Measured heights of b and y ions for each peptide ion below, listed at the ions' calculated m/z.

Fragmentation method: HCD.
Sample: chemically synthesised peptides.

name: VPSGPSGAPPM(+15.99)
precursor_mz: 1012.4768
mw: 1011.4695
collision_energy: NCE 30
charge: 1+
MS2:
263.11	7.0 = y2
341.18	3.0 = b4
360.16	100.0 = y3
431.20	2.0 = y4
582.29	3.0 = b7
653.33	37.0 = b8
729.32	3.0 = y8
750.38	5.0 = b9
913.41	3.0 = y10
END

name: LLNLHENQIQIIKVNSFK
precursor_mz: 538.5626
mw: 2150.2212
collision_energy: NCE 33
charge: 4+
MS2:
147.11	100.0 = y1
227.18	59.1 = b2
294.18	22.7 = y2
341.22	18.2 = b3
418.26	13.6 = y7(2+)
474.80	13.6 = y8(2+)
481.76	13.6 = b8(2+)
495.26	31.8 = y4
566.65	36.4 = y14(3+)
594.32	40.9 = y5
602.33	18.2 = b10(2+)
604.34	31.8 = y15(3+)
642.36	77.3 = y16(3+)
680.05	63.6 = y17(3+)
715.41	90.9 = b12(2+)
716.42	22.7 = y12(2+)
722.42	86.4 = y6
780.94	27.3 = y13(2+)
835.50	68.2 = y7
906.01	9.1 = y15(2+)
948.59	59.1 = y8
962.51	27.3 = b8
1076.65	27.3 = y9
1203.65	18.2 = b10
END

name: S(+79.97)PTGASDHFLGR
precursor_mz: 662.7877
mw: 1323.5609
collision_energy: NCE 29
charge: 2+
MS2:
175.12	16.0 = y1
232.14	23.0 = y2
265.06	16.0 = b2
345.22	22.0 = y3
366.11	9.0 = b3
451.73	4.0 = y8(2+)
480.24	38.0 = y9(2+)
492.29	24.0 = y4
530.76	64.0 = y10(2+)
579.29	80.0 = y11(2+)
629.35	57.0 = y5
744.38	17.0 = y6
831.41	59.0 = y7
902.45	24.0 = y8
959.47	100.0 = y9
1060.52	12.0 = y10
END

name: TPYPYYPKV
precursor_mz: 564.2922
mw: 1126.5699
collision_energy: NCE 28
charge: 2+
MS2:
118.09	2.0 = y1
199.11	28.0 = b2
246.18	8.0 = y2
343.23	45.0 = y3
362.17	24.0 = b3
383.71	24.0 = y6(2+)
459.22	2.0 = b4
465.24	23.0 = y7(2+)
505.75	3.0 = b8(2+)
506.30	12.0 = y4
513.77	22.0 = y8(2+)
622.29	8.0 = b5
669.36	9.0 = y5
766.41	100.0 = y6
785.35	22.0 = b6
882.40	2.0 = b7
929.48	35.0 = y7
1026.53	6.0 = y8
END

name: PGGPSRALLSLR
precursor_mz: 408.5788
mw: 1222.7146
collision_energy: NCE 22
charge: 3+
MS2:
155.08	4.0 = b2
175.12	1.0 = y1
212.10	2.0 = b3
368.71	3.0 = b8(2+)
375.24	2.0 = y3
425.25	1.0 = b9(2+)
488.32	3.0 = y4
506.82	6.0 = y9(2+)
535.33	26.0 = y10(2+)
563.84	100.0 = y11(2+)
END